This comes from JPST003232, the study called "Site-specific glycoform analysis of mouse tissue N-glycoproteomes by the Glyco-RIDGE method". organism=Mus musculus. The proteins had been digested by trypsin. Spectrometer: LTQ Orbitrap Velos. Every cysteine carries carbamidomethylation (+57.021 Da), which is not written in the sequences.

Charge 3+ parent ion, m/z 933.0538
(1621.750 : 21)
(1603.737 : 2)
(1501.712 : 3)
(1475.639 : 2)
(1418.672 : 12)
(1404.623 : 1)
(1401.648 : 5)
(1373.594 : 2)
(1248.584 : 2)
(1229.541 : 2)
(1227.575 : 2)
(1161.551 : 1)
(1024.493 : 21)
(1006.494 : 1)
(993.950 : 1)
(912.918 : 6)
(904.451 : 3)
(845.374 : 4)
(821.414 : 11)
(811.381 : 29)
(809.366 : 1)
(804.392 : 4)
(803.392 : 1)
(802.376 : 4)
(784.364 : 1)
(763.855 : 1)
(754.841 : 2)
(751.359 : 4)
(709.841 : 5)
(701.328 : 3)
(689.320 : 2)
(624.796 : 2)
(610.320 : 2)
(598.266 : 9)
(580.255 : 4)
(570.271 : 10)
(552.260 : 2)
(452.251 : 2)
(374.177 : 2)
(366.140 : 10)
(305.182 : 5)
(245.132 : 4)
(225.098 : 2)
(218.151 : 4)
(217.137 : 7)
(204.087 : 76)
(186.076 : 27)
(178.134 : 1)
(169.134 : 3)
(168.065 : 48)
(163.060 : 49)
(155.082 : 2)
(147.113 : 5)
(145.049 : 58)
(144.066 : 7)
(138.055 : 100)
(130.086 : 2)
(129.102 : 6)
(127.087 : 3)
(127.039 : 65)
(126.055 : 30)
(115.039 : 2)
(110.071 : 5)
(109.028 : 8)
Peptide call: IMESHPN(HexNAc2Hex6)GTFSAK (0.90)
Elemental formula: C113H181N19O60S
Share of listed intensity explained: 59%
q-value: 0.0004
Protein match: Immunoglobulin heavy constant mu (Ighm, P01872)
Protein positions: 274-286
Organism: Mus musculus
Measured neutral mass: 2796.140 Da
Residues the ladder does not order: I1-M2, S4-H5, P6-N7, G8-T9
Ion assignments: 110.071: immonium H, 129.102: y1-H2O, 130.086: y1-NH3, 138.055: oxonium HexNAc fragment, 144.066: oxonium HexNAc fragment, 147.113: y1, 168.065: oxonium HexNAc-2H2O, 186.076: oxonium HexNAc-H2O, 204.087: oxonium HexNAc, 217.137: a2, 218.151: y2, 225.098: internal SH, 245.132: b2, 305.182: y3, 366.140: oxonium HexHexNAc, 374.177: b3, 452.251: y4, 570.271: a5, 580.255: b5-H2O, 598.266: b5, 610.320: y6, 709.841: Y0²⁺, 804.392: y8-NH3, 809.366: b7, 811.381: Y1²⁺, 821.414: y8, 912.918: Y2²⁺, 993.950: Y3²⁺, 1418.672: Y0, 1621.750: Y1